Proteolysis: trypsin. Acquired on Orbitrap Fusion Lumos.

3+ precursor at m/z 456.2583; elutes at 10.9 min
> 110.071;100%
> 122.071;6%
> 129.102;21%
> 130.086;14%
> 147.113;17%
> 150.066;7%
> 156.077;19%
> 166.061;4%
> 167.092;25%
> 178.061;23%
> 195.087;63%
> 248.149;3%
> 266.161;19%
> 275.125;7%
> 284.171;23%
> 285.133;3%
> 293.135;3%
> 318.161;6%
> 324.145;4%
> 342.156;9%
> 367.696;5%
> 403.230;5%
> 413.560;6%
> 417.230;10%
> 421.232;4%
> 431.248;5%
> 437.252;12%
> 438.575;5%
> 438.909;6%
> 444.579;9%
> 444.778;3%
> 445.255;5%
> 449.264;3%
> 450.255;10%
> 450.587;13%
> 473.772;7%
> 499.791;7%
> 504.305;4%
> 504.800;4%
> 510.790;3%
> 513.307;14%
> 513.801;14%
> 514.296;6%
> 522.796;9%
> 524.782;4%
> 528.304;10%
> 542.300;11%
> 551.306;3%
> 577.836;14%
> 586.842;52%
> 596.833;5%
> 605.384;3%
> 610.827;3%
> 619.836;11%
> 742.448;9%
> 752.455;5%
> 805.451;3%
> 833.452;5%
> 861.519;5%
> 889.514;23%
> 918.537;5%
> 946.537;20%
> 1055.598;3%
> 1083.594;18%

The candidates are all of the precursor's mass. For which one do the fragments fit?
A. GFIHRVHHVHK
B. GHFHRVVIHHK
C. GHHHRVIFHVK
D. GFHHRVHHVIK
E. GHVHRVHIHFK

B, peptide GHFHRVVIHHK. The matched b and y ions number 5 for A, 17 for B, 5 for C, 7 for D and 5 for E.

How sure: 99%
Peak labels: y1 at 147.11; y2 at 284.17; y3 at 421.23; y7++ at 444.78; y8++ at 513.31; y9++ at 586.84; y10+++ at 437.25; b2 at 195.09; b3 at 342.16; b5++ at 318.16; b6++ at 367.70; b7 at 833.45; b7++ at 417.23; b8 at 946.54; b8++ at 473.77; b9 at 1083.59; b9++ at 542.30; b10++ at 610.83; y1-H2O at 129.10; y1-NH3 at 130.09; y2-H2O at 266.16; y8-NH3++ at 504.80; b3-H2O at 324.15; a2 at 167.09; a8 at 918.54; a9 at 1055.60; p-H2O+++ at 450.26; p-NH3+++ at 450.59; int HH at 275.13; int HF at 285.13; immonium H at 110.07